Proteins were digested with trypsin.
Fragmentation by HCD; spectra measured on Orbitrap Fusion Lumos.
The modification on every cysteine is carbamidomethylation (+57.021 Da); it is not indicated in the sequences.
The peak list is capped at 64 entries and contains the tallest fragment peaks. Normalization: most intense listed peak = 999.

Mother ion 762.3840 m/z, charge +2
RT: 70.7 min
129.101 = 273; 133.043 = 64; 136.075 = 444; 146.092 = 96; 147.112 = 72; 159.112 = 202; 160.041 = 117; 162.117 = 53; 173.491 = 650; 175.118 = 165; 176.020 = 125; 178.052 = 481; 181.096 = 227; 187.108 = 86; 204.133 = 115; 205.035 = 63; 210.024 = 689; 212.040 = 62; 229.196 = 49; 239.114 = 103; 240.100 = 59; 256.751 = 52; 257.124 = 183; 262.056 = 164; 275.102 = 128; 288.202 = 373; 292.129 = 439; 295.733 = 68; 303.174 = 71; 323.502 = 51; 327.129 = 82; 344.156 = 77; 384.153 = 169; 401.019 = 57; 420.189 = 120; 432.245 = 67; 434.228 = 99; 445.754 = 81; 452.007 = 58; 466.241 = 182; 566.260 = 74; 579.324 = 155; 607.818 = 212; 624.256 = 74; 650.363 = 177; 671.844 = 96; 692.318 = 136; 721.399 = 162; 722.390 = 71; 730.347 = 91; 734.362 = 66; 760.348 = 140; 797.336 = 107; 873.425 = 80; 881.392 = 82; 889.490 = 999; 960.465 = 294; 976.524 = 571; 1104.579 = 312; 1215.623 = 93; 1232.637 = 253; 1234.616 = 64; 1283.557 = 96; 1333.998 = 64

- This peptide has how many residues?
  It contains 13 residues.

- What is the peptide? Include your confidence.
  1. YQQQSPAAALYQR: confident, 99%

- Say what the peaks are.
  175.12 y1+, 303.17 y2+, 466.24 y3+, 579.32 y4+, 650.36 y5+, 721.40 y6+, 889.49 y8+, 976.52 y9+, 1104.58 y10+, 1232.64 y11+, 292.13 b2+, 420.19 b3+, 1215.62 y11-NH3+, 607.82 y11-H2O++, 671.84 y12-H2O++, 275.10 b2-NH3+, 257.12 internal-QQ, 344.16 internal-QQS, 136.08 imm. Y

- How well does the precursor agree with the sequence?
  Error +0.4 ppm vs. calculated m/z 762.3837.

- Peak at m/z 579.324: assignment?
  The ion y4+ gives the peak at m/z 579.324; it corresponds to the last 4 residues (LYQR), charge 1+.

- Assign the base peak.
  Ion: y8+. m/z: 889.490. Corresponds to the last 8 residues (PAAALYQR), charge 1+.